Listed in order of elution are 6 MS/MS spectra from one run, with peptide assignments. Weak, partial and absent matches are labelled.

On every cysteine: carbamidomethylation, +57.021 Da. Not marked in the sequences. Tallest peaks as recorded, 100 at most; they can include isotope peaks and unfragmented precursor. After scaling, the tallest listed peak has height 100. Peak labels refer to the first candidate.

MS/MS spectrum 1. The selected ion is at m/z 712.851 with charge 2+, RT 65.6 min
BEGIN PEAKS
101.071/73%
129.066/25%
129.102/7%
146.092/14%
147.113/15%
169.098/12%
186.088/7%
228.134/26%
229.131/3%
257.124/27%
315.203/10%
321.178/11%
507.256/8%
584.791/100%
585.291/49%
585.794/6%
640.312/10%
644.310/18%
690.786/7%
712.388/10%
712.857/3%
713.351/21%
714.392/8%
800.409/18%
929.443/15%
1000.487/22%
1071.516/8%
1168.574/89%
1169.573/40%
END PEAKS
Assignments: y1 = 147.113; y3 = 321.178; y4 = 507.256; y5 = 644.310; y7 = 800.409; y8 = 929.443; y9 = 1000.487; y10 = 1071.516; y11 = 1168.574; y11++ = 584.791; b2 = 129.066; b3 = 257.124; y1-H2O = 129.102; y12-NH3++ = 640.312; a2 = 101.071; a3 = 229.131; PA internal = 169.098; GQ internal = 186.088; y11++ 13C = 585.291; y11++ 13C2 = 585.794; y11 13C = 1169.573
Likeliest peptide: AGQPAAEGVHWSSK, probability 99%
Monoisotopic mass: 1423.6844 Da
Intensity explained: 85%
Taxon: Pseudomonas putida
Precursor neutral mass: 1423.687 Da
Stretches of unproven order: A1-G2, G8-V9

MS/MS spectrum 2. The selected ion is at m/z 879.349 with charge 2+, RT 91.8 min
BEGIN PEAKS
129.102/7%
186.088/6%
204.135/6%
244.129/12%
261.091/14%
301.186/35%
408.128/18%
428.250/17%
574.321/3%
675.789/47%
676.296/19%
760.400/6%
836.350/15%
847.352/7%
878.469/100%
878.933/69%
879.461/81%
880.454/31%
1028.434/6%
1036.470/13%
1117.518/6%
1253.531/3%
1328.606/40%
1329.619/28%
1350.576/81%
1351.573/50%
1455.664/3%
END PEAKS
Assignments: y7 = 836.350; y9 = 1036.470; y11 = 1253.531; y12 = 1350.576; y12++ = 675.789; b2 = 261.091; b3 = 408.128; p-CH4SO++ = 847.352; y12++ 13C = 676.296; y12 13C = 1351.573
Likeliest peptide: MEM(+15.99)PGCSLCMGNQAR, probability 90%
Monoisotopic mass: 1756.6823 Da
Intensity explained: 37%
Taxon: Pseudomonas putida
Precursor neutral mass: 1756.683 Da
Stretches of unproven order: M1-E2, G5-C6, S7-L8, C9-R15

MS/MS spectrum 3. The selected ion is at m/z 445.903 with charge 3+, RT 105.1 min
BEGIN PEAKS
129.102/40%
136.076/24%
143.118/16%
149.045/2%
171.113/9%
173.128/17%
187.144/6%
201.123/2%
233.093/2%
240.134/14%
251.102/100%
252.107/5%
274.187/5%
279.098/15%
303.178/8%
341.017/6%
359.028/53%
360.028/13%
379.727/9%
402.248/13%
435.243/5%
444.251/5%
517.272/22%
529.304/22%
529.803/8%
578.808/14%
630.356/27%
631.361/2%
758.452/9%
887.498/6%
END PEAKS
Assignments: y3 = 303.178; y4 = 402.248; y5 = 517.272; y6 = 630.356; y7 = 758.452; y7++ = 379.727; y8 = 887.498; y8++ = 444.251; y10++ = 529.304; b2 = 279.098; y8-H2O++ = 435.243; a2 = 251.102; AV-CO internal = 143.118; AV internal = 171.113; immonium Y = 136.076; a2 13C = 252.107; y10++ 13C = 529.803; y6 13C = 631.361
Likeliest peptide: DYAVEKLDVAGR, probability 99%
Monoisotopic mass: 1334.6830 Da
Intensity explained: 63%
Taxon: Pseudomonas putida
Precursor neutral mass: 1334.687 Da
Stretches of unproven order: D1-Y2, A3-V4, A10-R12

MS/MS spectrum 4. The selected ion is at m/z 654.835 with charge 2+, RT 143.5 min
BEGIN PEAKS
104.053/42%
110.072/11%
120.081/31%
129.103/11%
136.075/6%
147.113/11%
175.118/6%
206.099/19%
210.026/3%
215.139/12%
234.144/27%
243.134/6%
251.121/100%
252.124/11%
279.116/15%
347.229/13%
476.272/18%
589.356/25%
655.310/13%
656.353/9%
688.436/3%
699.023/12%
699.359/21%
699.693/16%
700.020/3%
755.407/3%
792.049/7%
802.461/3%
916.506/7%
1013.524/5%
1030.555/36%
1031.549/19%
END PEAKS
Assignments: y1 = 147.113; y2 = 234.144; y3 = 347.229; y4 = 476.272; y5 = 589.356; y7 = 802.461; y8 = 916.506; y9 = 1030.555; b2 = 279.116; y1-H2O = 129.103; y9-NH3 = 1013.524; a2 = 251.121; LE-CO internal = 215.139; LE internal = 243.134; immonium M = 104.053; immonium F = 120.081; a2 13C = 252.124
Likeliest peptide: MFNNNVLELSK, probability 99%
Monoisotopic mass: 1307.6544 Da
Intensity explained: 71%
Taxon: Pseudomonas putida
Precursor neutral mass: 1307.655 Da
Stretches of unproven order: M1-F2, N5-V6

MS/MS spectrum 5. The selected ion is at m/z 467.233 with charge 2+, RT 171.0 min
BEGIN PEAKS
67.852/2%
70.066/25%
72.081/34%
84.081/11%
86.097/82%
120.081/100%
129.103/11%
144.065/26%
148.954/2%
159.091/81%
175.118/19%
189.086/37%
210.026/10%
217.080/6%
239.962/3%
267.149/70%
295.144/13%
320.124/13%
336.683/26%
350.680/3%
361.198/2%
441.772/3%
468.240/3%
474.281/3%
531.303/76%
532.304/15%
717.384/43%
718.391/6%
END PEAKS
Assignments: y1 = 175.118; y2 = 361.198; y3 = 474.281; y4 = 531.303; y5 = 717.384; b2 = 217.080; y5-NH3++ = 350.680; a2 = 189.086; immonium L/I = 86.097; immonium W = 159.091; y4 13C = 532.304; y5 13C = 718.391
Likeliest peptide: DTWGLWR, probability 99%
Monoisotopic mass: 932.4505 Da
Intensity explained: 51%
Taxon: Pseudomonas putida
Precursor neutral mass: 932.451 Da
Stretches of unproven order: D1-T2

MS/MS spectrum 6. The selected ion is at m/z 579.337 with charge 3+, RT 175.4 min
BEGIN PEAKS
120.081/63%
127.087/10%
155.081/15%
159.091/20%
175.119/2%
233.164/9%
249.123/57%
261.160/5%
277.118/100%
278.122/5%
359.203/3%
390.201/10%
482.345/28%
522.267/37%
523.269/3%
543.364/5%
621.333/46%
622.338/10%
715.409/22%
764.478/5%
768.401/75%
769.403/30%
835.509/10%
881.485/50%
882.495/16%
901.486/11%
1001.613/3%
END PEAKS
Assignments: y1 = 175.119; y5 = 543.364; y7 = 715.409; y8 = 901.486; b4 = 482.345; b7 = 764.478; b8 = 835.509; b2-NH3++ = 127.087; b4-NH3++ = 233.164; immonium W = 159.091
Likeliest peptide: RLLVPQGAWGDALIAR, probability 65%; RLLVPQGAWGDALLAR, probability 20%
Leucine and isoleucine cannot be told apart here.
Precursor neutral mass: 1734.989 Da
Likely co-fragmented peptide: FEIFVYSPR (2+, m/z 579.30): b2 = 277.118; y3 = 359.203; b3 = 390.201; y4 = 522.267; y5 = 621.333; y6 = 768.401; y7 = 881.485

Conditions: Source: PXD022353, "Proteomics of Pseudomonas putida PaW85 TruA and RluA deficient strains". The sample originates from Pseudomonas putida KT2440. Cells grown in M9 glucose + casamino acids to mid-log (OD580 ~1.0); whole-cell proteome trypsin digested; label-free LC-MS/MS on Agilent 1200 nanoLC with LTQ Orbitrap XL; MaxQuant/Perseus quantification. Sample conditions: strain: PaW85 (KT2440 isogenic); material: whole cells; genotype: rluA deletion; medium: M9 glucose + casamino acids; time: mid-log phase. Digestion enzyme: trypsin. The measurements were made on LTQ Orbitrap XL.